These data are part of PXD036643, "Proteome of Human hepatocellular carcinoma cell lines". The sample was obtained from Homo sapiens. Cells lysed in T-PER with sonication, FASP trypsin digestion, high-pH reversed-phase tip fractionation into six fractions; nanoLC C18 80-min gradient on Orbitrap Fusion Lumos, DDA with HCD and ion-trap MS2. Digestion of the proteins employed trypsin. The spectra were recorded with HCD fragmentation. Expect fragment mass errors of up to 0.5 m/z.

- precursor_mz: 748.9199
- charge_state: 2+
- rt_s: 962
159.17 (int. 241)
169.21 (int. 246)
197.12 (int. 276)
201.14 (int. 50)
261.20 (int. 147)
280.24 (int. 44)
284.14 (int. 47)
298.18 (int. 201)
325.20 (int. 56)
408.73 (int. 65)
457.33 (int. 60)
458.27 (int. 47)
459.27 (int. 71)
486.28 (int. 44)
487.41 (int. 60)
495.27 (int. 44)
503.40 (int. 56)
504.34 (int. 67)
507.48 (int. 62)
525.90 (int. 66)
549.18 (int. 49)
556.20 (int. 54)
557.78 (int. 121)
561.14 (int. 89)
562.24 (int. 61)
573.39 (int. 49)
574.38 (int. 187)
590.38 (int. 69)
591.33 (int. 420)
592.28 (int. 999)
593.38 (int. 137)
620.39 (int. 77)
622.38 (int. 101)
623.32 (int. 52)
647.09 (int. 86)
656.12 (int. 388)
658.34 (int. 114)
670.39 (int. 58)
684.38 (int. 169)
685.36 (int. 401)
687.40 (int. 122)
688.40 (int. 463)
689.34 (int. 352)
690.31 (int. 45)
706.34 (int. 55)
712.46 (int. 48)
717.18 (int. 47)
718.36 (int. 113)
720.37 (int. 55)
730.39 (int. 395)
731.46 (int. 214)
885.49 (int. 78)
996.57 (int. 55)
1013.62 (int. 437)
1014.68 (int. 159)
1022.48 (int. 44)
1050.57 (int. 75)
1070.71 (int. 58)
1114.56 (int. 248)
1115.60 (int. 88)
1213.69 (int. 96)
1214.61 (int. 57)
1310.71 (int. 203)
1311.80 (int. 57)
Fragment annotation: a2 = 159.17 | b2-H2O = 169.21 | y2 = 261.20 | b3 = 284.14 | y4 = 495.27 | y9^2 = 507.48 | y10^2 = 557.78 | y5-H2O = 574.38 | y5 = 592.28 | y5 isotope = 593.38 | y12^2 = 656.12 | y9-NH3 = 996.57 | y9 = 1013.62 | y9 isotope = 1014.68 | y10 = 1114.56 | y10 isotope = 1115.60 | y11 = 1213.69 | y11 isotope = 1214.61 | y12 = 1310.71 | y12 isotope = 1311.80
Peptide: SVPVTPARPPPHNK (prob. 99%)
Modified residues: none
Elemental formula: C67H109N21O18
Explained intensity: 44%
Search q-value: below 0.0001
Protein match: Cell division cycle-associated protein 3 (CDCA3, Q99618)
Location: 6-19
Taxon: Homo sapiens
Neutral mass: 1495.825 Da
Order not shown by the fragments: S1-V2, P6-P9, P11-H12, N13-K14